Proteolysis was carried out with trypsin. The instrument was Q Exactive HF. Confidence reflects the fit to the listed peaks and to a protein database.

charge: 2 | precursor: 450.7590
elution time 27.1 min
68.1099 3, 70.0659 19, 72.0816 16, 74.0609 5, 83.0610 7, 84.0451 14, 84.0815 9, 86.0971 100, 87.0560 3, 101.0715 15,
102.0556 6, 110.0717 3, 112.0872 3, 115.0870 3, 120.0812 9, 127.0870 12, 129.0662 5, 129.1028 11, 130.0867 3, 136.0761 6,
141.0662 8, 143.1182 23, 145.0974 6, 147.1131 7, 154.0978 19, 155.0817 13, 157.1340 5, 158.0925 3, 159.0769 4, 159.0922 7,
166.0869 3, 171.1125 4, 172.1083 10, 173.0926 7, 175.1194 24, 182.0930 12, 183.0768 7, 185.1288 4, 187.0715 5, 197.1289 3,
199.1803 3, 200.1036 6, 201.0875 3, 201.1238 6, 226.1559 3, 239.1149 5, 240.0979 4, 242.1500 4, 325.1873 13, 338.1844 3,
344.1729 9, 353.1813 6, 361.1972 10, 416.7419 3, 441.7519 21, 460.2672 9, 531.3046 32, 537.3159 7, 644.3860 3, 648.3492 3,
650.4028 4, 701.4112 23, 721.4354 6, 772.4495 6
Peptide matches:
1. QAGIAVWR (confident, 99%)
Chemical formula: C41H65N13O10 | Monoisotopic mass: 899.4977 Da | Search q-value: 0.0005
Assigned peaks: 72.08 immonium V, 84.05 immonium Q-NH3, 86.10 immonium L/I, 101.07 a1, 112.09 immonium R-NH3, 129.07 internal-AG, 143.12 internal-GI-CO, 157.13 internal-IA-CO, 158.09 y1-NH3, 159.09 immonium W, 171.11 internal-GI, 172.11 a2, 175.12 y1, 182.09 b2-H2O, 183.08 b2-NH3, 185.13 internal-IA, 200.10 b2, 239.11 b3-H2O, 240.10 b3-NH3, 242.15 internal-AGI, 344.17 y2-NH3, 353.18 b4-NH3, 361.20 y2, 441.75 prec-H2O++, 460.27 y3, 531.30 y4, 644.39 y5, 701.41 y6, 772.45 y7